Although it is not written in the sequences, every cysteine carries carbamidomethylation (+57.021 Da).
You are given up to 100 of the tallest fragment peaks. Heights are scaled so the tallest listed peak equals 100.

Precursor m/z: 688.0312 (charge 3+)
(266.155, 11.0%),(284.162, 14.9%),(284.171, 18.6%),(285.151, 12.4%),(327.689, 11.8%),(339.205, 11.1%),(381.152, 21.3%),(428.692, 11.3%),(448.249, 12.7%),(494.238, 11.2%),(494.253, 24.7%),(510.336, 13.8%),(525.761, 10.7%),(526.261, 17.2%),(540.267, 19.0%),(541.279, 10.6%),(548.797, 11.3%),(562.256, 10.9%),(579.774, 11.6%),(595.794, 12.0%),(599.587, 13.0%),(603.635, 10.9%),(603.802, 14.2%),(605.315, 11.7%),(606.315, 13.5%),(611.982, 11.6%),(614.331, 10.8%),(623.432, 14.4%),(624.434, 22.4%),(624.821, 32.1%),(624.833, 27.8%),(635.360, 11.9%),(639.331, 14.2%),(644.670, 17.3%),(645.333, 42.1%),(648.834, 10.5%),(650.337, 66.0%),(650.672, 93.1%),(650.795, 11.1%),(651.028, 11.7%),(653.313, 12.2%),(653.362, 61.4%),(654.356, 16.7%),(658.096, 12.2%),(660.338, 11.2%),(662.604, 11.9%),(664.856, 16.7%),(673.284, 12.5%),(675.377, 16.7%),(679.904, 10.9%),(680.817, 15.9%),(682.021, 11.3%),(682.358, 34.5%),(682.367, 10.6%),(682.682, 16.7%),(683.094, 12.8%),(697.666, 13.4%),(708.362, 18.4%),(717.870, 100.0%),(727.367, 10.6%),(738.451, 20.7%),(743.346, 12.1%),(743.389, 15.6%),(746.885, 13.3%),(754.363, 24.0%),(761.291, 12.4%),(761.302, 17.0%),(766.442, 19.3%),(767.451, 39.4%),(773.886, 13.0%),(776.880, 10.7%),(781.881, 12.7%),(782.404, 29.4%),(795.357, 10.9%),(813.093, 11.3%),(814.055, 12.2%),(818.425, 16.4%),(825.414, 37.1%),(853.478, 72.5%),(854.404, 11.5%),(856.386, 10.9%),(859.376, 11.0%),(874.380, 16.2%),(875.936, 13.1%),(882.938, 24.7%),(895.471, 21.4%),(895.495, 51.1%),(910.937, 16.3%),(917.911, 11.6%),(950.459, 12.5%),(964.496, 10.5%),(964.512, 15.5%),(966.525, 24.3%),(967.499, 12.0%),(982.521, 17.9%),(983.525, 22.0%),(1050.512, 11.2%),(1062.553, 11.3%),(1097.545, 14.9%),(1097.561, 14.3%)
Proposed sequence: IPQLNSLEANEDDILIHK
Est. probability: 0.98
Modifications: none
Formula: C90H148N24O31
Calculated monoisotopic mass: 2061.0742 Da
Intensity explained: 32%
Bond coverage: 12 of 17
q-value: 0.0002
Order taken from the database: P2-Q3, L4-S6, H17-K18
Peak assignments:
650.672: y_17^3 13C
853.478: y_7
650.337: y_17^3
653.362: b_6
895.495: b_8
682.358: parent-NH3^3
966.525: b_9
983.525: y_8 13C
738.451: y_6
766.442: b_7
540.267: y_9-NH3^2
284.171: y_2
982.521: y_8
964.512: y_8-H2O
623.432: y_5
510.336: y_4
635.360: b_6-H2O
1062.553: b_10-H2O
682.021: parent-H2O^3
339.205: b_3
648.834: y_11^2

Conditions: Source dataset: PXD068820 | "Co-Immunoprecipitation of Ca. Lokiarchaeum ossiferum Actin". The sample is from Candidatus Lokiarchaeum ossiferum. Conditions of this sample: material: formaldehyde-crosslinked cell lysate; treatment: anti-Lokiactin antibody pull-down; extract: immunoprecipitation, on-bead digest. The proteins were cleaved with trypsin. Instrument | timsTOF HT.